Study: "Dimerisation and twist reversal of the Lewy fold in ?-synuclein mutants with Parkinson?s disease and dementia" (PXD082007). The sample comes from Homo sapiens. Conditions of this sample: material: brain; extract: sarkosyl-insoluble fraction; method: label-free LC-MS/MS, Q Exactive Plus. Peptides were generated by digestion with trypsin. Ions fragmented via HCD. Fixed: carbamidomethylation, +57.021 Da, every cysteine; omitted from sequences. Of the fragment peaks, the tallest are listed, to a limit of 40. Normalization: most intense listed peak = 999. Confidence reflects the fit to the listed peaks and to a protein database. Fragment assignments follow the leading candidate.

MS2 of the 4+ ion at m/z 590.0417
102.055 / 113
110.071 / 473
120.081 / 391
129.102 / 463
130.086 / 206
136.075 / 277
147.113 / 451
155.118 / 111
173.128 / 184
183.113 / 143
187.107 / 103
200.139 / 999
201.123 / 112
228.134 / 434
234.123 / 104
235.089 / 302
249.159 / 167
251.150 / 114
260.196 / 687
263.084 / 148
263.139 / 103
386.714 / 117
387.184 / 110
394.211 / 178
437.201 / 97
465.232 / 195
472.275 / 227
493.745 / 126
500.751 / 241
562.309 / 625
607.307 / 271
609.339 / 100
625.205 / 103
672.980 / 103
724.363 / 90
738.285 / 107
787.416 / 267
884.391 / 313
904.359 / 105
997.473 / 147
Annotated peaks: 147.113: y1+ +K; 260.196: y2+ +I; 472.275: y4+ +PD; 609.339: y5+ +H; 724.363: y6+ +D; 884.391: y7+ +C; 997.473: y8+ +I; 672.980: y17+++; 228.134: b2+ +NI; 465.232: b8++; 500.751: b9++ +A; 607.307: b11++ +VN; 129.102: y1-H2O+; 130.086: y1-NH3+; 200.139: a2+; 251.150: internal-IH; 102.055: immonium E; 110.071: immonium H; 120.081: immonium F
Proposed sequence: NIIHGQHEAVNFICDHPDIK
Match probability: 99%
Could also be: n/a
Modifications: only the fixed ones
Chemical formula: C103H157N31O31S
Theoretical neutral mass: 2356.1382 Da
Error: -0.2 ppm
Intensity explained: 63%
Bond coverage: 12 of 19
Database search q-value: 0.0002
Source protein: Methylmalonate-semialdehyde/malonate-semialdehyde dehydrogenase [acylating], mitochondrial (ALDH6A1, Q02252)
Residues: 236-255
Organism: Homo sapiens
Observed mass: 2356.138 Da
Specificity: one end was not made by the enzyme